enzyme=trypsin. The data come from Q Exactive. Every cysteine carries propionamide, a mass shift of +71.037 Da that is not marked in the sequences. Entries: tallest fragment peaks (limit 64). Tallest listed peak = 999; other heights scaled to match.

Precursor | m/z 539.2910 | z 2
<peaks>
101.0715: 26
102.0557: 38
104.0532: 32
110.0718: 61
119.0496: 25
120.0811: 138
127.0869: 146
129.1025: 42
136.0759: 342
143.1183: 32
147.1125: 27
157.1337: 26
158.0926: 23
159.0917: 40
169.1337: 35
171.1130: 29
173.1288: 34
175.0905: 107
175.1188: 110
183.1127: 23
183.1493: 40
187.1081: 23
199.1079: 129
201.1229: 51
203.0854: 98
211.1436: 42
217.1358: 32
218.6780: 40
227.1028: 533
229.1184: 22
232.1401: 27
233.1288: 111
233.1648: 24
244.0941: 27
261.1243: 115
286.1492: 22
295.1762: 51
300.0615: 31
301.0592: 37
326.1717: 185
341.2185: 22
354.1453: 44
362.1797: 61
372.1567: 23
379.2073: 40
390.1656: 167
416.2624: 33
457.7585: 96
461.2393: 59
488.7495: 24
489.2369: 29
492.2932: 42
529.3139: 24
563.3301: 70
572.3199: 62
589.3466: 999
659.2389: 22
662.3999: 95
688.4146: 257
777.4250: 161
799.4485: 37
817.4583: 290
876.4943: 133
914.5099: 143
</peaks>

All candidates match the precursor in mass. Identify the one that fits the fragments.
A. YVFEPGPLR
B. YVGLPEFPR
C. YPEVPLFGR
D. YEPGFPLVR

C

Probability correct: 0.99
Annotation: 102.0557 [imm. E]; 120.0811 [imm. F]; 136.0759 [imm. Y]; 158.0926 [y1-NH3]; 175.1188 [y1]; 183.1493 [internal PL-CO]; 199.1079 [internal PE-CO]; 201.1229 [internal EV-CO]; 211.1436 [internal PL]; 227.1028 [internal PE]; 229.1184 [internal EV]; 232.1401 [y2]; 233.1288 [a2]; 261.1243 [b2]; 295.1762 [y5(2+)]; 326.1717 [internal PEV]; 362.1797 [y3-NH3]; 372.1567 [b3-H2O]; 379.2073 [y3]; 390.1656 [b3]; 457.7585 [y8(2+)]; 461.2393 [a4]; 489.2369 [b4]; 492.2932 [y4]; 572.3199 [y5-NH3]; 589.3466 [y5]; 688.4146 [y6]; 799.4485 [y7-H2O]; 817.4583 [y7]; 914.5099 [y8]
Likely interfering peptide: AMVDVFLQR (2+), giving 203.0854 [b2]; 416.2624 [y3]; 563.3301 [y4]; 662.3999 [y5]; 777.4250 [y6]; 876.4943 [y7]